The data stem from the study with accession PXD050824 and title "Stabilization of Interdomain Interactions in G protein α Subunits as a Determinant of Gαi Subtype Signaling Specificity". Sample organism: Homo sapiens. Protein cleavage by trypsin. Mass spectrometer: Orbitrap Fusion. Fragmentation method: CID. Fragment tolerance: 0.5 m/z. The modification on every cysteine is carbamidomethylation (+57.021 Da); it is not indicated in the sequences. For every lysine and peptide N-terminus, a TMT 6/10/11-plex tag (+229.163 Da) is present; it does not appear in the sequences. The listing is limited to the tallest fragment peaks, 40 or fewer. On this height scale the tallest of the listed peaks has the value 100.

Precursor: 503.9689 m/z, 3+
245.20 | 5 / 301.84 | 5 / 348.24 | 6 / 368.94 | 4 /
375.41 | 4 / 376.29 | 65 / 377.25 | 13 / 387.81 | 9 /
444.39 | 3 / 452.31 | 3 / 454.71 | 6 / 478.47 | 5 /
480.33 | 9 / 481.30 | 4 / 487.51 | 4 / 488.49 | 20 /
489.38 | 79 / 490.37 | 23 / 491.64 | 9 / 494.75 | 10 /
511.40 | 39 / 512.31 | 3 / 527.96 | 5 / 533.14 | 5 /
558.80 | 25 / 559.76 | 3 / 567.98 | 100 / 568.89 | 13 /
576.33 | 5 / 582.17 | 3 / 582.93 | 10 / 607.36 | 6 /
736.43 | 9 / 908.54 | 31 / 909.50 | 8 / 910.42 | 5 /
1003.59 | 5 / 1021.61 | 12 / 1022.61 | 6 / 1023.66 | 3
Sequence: LTYEN[Deamidated]GLLK
Posterior probability: 98%
Alternatives: none close
PTMs: deamidation on N5
Calculated monoisotopic mass: 1508.8856 Da
Explained intensity: 78%
Bonds covered: 6 of 8
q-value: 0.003
Measured neutral mass: 1508.885 Da
Residues whose order the peaks leave open: L1-T2, N5-G6
Peak identities: 376.29: y1 +K | 489.38: y2 +L | 245.20: y2 2+ | 301.84: y3 2+ +L | 387.81: y5 2+ +N[Deamidated]G | 452.31: y6 2+ +E | 444.39: b2 +LT | 607.36: b3 +Y | 736.43: b4 +E | 368.94: b4 2+ | 908.54: b6 +N[Deamidated]G | 454.71: b6 2+ | 1021.61: b7 +L | 511.40: b7 2+ | 567.98: b8 2+ +L | 1003.59: b7-H2O | 558.80: b8-H2O 2+ | 377.25: y1 13C | 490.37: y2 13C | 909.50: b6 13C | 1022.61: b7 13C